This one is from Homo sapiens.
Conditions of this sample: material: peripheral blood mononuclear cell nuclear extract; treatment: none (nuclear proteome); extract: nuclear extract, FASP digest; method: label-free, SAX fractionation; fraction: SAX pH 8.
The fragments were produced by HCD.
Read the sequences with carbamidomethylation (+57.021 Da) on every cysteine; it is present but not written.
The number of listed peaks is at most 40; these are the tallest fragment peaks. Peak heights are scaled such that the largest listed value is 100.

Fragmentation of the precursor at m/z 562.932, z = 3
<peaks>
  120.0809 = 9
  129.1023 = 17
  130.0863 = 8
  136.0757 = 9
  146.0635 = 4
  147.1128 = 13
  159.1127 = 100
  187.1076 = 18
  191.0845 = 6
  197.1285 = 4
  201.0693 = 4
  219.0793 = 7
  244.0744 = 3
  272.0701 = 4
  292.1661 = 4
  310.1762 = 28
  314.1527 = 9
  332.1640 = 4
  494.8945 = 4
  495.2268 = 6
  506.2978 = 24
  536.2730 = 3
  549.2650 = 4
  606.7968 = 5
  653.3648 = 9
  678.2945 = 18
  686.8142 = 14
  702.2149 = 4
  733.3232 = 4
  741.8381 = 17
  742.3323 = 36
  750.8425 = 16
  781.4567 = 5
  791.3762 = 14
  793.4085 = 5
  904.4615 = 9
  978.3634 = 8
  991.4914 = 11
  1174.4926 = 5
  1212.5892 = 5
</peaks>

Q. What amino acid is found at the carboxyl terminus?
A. That is lysine (K).

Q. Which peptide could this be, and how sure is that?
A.
1) SVQCDNSDKFPVYK, confident

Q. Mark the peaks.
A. 147.1128 (y1); 310.1762 (y2); 506.2978 (y4); 653.3648 (y5); 781.4567 (y6); 1212.5892 (y10); 606.7968 (y10(2+)); 686.8142 (y11(2+)); 750.8425 (y12(2+)); 187.1076 (b2); 129.1023 (y1-H2O); 130.0863 (y1-NH3); 292.1661 (y2-H2O); 678.2945 (y11-NH3(2+)); 741.8381 (y12-H2O(2+)); 742.3323 (y12-NH3(2+)); 791.3762 (y13-H2O(2+)); 159.1127 (a2); 197.1285 (internal PV); 120.0809 (immonium F); 136.0757 (immonium Y)

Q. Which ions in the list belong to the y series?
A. y1, y2, y4, y5, y6, y10, y11 and y12.